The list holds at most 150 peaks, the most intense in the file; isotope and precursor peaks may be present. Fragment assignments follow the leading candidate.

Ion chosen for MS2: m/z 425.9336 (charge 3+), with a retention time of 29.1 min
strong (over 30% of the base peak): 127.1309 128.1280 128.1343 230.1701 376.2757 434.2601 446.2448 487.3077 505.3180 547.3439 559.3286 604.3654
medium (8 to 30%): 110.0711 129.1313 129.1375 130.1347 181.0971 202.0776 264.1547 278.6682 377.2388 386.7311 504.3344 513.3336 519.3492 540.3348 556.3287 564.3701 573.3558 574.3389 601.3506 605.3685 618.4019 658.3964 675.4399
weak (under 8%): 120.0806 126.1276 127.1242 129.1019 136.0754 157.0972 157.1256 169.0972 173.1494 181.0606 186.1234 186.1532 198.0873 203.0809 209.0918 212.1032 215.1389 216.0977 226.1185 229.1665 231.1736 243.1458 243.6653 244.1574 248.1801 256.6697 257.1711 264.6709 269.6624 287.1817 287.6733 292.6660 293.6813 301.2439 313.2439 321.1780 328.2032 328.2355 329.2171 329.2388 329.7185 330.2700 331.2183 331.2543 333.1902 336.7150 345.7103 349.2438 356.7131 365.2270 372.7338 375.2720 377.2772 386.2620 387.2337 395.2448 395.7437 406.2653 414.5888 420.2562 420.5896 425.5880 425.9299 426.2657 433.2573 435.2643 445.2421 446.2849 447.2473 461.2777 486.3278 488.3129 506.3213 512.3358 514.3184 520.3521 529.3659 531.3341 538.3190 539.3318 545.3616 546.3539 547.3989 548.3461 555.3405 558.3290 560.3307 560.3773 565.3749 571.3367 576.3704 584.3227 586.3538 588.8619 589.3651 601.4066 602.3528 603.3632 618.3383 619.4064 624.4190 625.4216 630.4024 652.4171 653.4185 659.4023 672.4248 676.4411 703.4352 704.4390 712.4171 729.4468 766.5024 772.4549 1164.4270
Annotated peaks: y1 +K(+229.16) at 376.28; y2 +Q at 504.33; y3 +S(-18.01) at 573.36; y3^2 at 287.18; y4 +V at 672.42; y4^2 at 336.72; y5 +G at 729.45; y5^2 at 365.23; b1 +(+229.16)-F at 377.24; b2 +G at 434.26; b3 +L at 547.34; b4 +G at 604.37; b5 +V at 703.44; b6 +S(-18.01) at 772.45; y2-NH3 at 487.31; y2-NH3^2 at 244.16; y3-H2O at 555.34; y3-NH3 at 556.33; y3-NH3^2 at 278.67; y4-NH3^2 at 328.20; y5-NH3 at 712.42; y5-NH3^2 at 356.71; b4-H2O at 586.35; a1 at 349.24; a2 at 406.27; a3 at 519.35; a4 at 576.37; a5 at 675.44; precursor-NH3^3 at 420.26; precursor^3 at 425.93; int GV-CO at 129.10; int GV at 157.10; int VS(-18.01) at 169.10; int S(-18.01)Q at 198.09; int GVS(-18.01) at 226.12; immonium F at 120.08; intact tag at 230.17; reporter ion at 126.13; reporter ion at 127.12; reporter ion at 127.13; reporter ion at 128.13; reporter ion at 128.13; reporter ion at 129.13; reporter ion at 129.14; reporter ion at 130.13; intact tag isotope at 231.17; y1 isotope at 377.28; precursor-NH3^3 isotope at 420.59; precursor^3 isotope at 426.27; b2 isotope at 435.26; y2-NH3 isotope at 488.31; a3 isotope at 520.35; b3 isotope at 548.35; b4 isotope at 605.37; a5 isotope at 676.44; b5 isotope at 704.44
Likeliest peptide: (+229.16)-FGLGVS(-18.01)QK(+229.16) (good, 90%)
Mods: a TMT 6/10/11-plex tag on the N-terminus, dehydration on S6 and a TMT 6/10/11-plex tag on K8
Chemical formula: C54[13C]8H100N12[15N]2O14
Calculated monoisotopic mass: 1274.7753 Da
Mass error: +2.9 ppm
Matched intensity: 63%
Protein: Copper-binding protein MbnP-like domain-containing protein (EU348_12590, A0A411DNM6)
Position in protein: 131-138
Precursor neutral mass: 1274.779 Da
Order not fixed by the main ion series: none

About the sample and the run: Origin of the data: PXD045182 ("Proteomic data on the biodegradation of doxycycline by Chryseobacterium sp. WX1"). Sample organism: Chryseobacterium sp. P567. The enzyme used for digestion was trypsin. Instrument: Orbitrap Exploris 480, HCD.